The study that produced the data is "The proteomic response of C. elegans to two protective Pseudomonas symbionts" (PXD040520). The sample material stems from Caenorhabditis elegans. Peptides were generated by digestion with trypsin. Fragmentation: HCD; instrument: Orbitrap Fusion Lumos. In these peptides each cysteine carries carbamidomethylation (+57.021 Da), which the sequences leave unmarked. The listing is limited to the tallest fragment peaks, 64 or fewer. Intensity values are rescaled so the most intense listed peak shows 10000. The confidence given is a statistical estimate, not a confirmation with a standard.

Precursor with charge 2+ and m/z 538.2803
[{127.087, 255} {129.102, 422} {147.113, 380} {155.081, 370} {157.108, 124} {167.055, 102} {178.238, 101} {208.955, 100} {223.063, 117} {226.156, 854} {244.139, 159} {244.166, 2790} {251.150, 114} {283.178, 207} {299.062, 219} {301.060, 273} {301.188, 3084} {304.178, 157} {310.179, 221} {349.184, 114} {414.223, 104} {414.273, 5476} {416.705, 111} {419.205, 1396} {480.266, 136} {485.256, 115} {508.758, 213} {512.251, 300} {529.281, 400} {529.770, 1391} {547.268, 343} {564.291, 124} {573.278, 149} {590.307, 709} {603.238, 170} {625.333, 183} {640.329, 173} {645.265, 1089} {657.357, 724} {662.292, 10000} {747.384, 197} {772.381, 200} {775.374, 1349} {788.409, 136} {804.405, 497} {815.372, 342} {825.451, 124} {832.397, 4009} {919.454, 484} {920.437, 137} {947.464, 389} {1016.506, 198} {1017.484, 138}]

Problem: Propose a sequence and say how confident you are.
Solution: {"RFDQDIGPK": "99%"}

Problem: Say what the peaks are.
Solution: 147.113 y1 | 244.166 y2 | 301.188 y3 | 414.273 y4 | 657.357 y6 | 772.381 y7 | 919.454 y8 | 304.178 b2 | 419.205 b3 | 547.268 b4 | 662.292 b5 | 775.374 b6 | 832.397 b7 | 416.705 b7++ | 129.102 y1-H2O | 226.156 y2-H2O | 283.178 y3-H2O | 640.329 y6-NH3 | 645.265 b5-NH3 | 815.372 b7-NH3 | 747.384 a6 | 804.405 a7 | 529.281 p-H2O++ | 529.770 p-NH3++ | 127.087 int(GP-CO) | 155.081 int(GP)

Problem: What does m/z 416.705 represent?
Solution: m/z 416.705 is assigned as b7++, that is, the first 7 residues (RFDQDIG), charge 2+.

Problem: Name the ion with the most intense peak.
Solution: At m/z 662.292: b5, corresponding to the first 5 residues (RFDQD), charge 1+.

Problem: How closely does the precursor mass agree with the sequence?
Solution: Error +0.2 ppm vs. calculated m/z 538.2802.